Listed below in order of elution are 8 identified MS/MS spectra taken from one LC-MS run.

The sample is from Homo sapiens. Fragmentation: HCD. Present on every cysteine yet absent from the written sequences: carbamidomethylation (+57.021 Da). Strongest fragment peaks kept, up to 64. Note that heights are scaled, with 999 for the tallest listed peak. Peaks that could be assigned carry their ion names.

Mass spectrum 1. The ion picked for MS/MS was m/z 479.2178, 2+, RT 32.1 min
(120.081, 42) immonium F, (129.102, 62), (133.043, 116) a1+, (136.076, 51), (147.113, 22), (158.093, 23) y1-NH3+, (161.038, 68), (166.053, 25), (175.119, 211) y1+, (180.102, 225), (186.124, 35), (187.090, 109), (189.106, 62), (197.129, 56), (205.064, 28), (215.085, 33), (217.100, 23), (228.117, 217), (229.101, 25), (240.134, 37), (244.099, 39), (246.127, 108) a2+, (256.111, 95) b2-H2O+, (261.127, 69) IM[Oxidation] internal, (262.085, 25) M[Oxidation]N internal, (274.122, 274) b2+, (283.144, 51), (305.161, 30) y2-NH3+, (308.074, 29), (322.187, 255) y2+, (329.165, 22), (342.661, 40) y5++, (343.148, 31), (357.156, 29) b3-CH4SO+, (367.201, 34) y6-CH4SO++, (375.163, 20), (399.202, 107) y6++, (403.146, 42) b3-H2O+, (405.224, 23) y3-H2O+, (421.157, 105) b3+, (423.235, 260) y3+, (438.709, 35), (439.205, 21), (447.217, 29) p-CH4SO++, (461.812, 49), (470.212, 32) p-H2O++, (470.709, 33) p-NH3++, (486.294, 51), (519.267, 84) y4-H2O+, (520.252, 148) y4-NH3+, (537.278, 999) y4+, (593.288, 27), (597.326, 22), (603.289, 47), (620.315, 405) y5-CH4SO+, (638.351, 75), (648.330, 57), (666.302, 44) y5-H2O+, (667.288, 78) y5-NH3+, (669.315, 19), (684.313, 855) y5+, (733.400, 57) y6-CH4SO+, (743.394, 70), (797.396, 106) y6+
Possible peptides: {"CIM[Oxidation]NTFR": "99%"}
Mods: oxidation on M3
Observed mass: 956.421 Da

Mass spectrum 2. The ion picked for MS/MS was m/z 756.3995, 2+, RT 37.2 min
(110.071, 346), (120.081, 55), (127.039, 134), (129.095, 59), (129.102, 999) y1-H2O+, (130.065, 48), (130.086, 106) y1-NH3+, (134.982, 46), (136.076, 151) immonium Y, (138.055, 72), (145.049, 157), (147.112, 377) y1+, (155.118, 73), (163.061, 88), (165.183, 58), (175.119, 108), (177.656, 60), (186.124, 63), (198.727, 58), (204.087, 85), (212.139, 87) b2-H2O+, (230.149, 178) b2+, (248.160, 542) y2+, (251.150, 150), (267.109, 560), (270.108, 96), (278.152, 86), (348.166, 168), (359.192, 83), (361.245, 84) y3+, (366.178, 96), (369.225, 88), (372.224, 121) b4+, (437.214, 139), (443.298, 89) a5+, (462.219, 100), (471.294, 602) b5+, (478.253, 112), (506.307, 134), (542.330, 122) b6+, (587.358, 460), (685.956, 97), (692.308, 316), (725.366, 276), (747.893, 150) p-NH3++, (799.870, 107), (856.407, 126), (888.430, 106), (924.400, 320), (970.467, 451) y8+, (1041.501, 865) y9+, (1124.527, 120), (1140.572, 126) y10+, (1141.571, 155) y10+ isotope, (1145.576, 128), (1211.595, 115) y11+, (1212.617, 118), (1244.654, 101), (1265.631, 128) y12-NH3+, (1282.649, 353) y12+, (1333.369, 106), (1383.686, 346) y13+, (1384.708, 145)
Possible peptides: {"KTAAVANSMNYLTK": "99%"}
Mods: none
Observed mass: 1510.784 Da

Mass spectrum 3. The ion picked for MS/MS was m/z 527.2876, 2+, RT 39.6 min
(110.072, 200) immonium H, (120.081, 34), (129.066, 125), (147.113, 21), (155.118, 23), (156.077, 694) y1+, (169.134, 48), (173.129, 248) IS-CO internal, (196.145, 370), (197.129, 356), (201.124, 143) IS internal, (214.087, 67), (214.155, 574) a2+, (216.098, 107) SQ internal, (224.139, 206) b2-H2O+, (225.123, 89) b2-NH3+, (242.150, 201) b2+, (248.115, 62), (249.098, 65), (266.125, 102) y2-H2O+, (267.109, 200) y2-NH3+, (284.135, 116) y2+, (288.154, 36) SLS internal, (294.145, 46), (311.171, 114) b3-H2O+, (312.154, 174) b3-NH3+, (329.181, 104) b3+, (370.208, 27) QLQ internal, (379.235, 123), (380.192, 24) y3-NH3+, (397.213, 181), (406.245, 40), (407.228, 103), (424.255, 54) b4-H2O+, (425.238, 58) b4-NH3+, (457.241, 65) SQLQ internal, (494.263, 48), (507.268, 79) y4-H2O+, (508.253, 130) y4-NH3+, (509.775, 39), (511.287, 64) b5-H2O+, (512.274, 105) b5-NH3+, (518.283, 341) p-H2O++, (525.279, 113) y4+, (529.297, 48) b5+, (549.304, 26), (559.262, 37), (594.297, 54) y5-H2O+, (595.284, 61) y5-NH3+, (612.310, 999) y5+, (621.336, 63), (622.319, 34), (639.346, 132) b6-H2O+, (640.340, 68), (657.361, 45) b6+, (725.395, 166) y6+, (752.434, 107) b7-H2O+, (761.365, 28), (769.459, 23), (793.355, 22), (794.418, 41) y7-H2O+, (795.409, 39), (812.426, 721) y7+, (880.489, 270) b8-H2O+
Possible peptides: {"QISLSQLQH": "99%"}
Mods: none
Observed mass: 1052.561 Da

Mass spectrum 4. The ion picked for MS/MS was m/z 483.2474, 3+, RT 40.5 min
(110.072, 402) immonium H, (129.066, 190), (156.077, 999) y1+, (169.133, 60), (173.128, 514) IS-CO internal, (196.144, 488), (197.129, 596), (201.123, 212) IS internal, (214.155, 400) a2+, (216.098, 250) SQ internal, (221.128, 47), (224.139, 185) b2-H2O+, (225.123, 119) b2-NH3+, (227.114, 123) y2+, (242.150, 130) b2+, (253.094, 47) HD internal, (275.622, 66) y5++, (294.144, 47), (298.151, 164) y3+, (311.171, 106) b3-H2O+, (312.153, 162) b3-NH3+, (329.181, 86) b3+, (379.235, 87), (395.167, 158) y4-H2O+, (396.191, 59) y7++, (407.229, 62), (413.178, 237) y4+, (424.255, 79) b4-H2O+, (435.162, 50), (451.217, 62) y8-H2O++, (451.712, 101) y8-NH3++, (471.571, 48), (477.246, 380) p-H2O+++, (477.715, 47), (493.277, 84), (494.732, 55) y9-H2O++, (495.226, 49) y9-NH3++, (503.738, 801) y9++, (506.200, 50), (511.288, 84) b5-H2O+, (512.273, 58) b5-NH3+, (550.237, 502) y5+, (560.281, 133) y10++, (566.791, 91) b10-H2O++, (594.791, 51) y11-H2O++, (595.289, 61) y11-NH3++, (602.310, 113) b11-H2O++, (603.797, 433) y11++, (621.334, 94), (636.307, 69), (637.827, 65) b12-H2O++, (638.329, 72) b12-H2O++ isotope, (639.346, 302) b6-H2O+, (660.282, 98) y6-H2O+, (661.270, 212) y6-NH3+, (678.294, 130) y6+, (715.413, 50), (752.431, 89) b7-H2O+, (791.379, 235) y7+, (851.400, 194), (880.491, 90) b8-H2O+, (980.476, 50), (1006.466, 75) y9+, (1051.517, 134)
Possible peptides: {"QISLSQLQHDAAH": "99%"}
Mods: none
Observed mass: 1446.720 Da

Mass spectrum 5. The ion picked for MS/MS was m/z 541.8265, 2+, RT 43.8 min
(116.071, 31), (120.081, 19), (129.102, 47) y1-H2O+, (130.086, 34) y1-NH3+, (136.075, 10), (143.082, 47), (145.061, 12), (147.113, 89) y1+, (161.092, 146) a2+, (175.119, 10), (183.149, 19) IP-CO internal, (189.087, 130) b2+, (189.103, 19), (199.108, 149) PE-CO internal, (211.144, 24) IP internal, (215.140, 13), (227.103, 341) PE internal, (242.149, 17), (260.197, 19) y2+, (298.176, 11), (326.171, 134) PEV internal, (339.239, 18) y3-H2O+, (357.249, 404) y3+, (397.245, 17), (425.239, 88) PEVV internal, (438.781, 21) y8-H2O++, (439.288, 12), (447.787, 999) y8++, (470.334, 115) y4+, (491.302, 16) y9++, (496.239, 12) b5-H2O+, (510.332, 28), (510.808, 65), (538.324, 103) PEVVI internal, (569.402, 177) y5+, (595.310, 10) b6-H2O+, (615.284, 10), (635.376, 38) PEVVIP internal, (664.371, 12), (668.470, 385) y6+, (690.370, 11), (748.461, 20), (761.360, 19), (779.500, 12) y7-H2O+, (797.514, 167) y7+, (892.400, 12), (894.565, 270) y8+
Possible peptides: {"TSPEVVIPLK": "99%"}
Mods: none
Observed mass: 1081.638 Da

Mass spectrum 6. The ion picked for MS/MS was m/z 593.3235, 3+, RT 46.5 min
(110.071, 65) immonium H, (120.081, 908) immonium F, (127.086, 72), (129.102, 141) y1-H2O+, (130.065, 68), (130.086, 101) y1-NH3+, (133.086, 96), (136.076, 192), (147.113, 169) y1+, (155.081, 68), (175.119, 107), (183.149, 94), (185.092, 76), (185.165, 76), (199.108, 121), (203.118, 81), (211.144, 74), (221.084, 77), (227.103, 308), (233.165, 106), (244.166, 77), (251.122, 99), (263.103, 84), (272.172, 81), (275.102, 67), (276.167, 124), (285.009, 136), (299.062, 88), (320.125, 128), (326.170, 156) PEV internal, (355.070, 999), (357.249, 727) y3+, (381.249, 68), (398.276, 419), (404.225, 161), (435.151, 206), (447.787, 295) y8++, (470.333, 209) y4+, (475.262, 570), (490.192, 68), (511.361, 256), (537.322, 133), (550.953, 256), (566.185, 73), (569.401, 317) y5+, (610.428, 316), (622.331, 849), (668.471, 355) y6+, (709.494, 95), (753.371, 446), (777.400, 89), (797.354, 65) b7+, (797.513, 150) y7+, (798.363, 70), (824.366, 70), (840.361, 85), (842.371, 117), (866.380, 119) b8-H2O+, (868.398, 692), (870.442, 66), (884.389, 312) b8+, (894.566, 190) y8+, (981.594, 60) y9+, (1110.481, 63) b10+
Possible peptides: {"[Acetyl]-GPSQHFTSPEVVIPLK": "99%"}
Mods: acetylation on the N-terminus
Observed mass: 1776.949 Da

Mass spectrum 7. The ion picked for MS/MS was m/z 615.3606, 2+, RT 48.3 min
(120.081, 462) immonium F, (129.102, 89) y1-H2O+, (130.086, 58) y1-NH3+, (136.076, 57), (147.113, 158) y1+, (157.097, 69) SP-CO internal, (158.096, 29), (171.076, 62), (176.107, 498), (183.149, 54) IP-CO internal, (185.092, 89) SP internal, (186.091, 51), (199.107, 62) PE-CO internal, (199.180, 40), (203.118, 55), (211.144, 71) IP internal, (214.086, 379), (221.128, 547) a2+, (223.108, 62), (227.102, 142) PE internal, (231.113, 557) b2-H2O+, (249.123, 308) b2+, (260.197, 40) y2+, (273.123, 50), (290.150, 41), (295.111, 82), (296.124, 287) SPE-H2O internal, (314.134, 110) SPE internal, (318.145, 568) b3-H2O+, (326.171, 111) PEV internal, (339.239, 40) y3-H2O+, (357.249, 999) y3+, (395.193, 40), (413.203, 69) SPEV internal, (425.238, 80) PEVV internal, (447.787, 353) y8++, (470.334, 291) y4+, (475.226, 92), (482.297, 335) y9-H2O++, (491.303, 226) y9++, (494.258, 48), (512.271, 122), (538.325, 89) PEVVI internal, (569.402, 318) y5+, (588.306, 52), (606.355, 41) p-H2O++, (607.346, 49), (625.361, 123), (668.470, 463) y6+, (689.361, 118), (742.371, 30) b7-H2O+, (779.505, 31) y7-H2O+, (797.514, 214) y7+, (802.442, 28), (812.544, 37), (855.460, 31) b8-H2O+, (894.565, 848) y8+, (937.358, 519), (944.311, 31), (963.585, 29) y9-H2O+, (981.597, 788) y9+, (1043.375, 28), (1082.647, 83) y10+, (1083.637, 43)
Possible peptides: {"FTSPEVVIPLK": "99%"}
Mods: none
Observed mass: 1228.707 Da

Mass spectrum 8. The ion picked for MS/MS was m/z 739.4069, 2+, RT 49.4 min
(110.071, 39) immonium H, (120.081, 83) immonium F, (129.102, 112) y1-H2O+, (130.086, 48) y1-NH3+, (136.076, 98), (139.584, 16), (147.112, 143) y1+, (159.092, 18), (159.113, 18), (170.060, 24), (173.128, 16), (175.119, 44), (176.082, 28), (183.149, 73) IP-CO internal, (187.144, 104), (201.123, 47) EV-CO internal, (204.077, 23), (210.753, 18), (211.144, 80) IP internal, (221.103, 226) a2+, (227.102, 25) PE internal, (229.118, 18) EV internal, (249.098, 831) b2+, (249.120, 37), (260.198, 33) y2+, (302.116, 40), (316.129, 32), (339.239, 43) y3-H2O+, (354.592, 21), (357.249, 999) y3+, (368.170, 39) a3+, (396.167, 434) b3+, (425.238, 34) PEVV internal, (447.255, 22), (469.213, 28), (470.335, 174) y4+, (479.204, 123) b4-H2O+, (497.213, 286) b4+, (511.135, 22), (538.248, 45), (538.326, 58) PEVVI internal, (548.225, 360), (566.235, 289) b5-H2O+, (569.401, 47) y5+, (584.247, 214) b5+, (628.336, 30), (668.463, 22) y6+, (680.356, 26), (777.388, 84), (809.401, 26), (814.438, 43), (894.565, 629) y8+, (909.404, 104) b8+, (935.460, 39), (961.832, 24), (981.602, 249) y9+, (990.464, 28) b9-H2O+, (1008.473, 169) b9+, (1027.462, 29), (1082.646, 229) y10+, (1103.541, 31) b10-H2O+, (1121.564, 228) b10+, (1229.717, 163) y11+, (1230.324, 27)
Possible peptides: {"[Gln->pyro-Glu]-QHFTSPEVVIPLK": "99%"}
Mods: cyclisation to pyroglutamate on the N-terminus
Observed mass: 1476.799 Da